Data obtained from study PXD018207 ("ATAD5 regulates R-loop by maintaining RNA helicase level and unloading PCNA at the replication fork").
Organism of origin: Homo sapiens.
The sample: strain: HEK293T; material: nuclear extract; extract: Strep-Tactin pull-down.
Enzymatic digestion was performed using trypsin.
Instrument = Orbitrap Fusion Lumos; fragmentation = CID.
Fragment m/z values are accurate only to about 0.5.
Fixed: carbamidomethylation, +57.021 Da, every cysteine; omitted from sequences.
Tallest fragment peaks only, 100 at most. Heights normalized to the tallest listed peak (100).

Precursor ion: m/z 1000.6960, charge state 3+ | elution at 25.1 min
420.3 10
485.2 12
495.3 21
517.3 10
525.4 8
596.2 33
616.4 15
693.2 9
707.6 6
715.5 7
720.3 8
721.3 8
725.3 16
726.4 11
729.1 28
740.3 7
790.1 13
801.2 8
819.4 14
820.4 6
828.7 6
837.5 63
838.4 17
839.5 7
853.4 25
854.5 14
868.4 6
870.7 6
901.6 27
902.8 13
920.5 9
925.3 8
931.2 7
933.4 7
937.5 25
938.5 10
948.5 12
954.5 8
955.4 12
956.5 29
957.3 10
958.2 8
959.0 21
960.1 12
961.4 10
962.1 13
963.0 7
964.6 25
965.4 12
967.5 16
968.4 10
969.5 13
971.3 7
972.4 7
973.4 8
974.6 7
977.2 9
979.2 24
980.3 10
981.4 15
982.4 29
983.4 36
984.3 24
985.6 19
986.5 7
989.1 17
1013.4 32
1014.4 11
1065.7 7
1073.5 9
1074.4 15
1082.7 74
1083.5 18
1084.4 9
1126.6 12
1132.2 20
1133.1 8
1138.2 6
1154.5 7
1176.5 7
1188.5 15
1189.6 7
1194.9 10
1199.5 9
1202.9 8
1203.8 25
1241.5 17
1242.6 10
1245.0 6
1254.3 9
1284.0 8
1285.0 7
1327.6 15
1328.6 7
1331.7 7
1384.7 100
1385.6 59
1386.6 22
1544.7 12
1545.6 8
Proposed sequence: VSSCCGSVCSDQGCSQDLCQETCCR
Estimated confidence: 0.99
Calculated monoisotopic mass: 2999.0701 Da
Mass error: -1.3 ppm
Cleavages seen: 15 of 24
Taxon: Homo sapiens
Identified fragments: 495.3: y3 | 596.2: y4 | 693.2: b13 2+ | 720.3: b7-H2O | 725.3: y5 | 729.1: y11 2+ | 819.4: b8-H2O | 820.4: b8-H2O iso1 | 837.5: b8 or y13 2+ | 853.4: y6 | 854.5: y6 iso1 | 901.6: y14 2+ | 959.0: y15 2+ | 985.6: b18-H2O 2+ | 1013.4: y7 | 1014.4: y7 iso1 | 1082.7: y17 2+ | 1126.6: y8 | 1132.2: y18 2+ | 1199.5: b11 | 1202.9: b21 2+ | 1241.5: y9 | 1242.6: y9 iso1 | 1284.0: y21 2+ | 1327.6: b12 | 1328.6: b12 iso1 | 1384.7: b13 | 1385.6: b13 iso1 | 1544.7: b14 | 1545.6: b14 iso1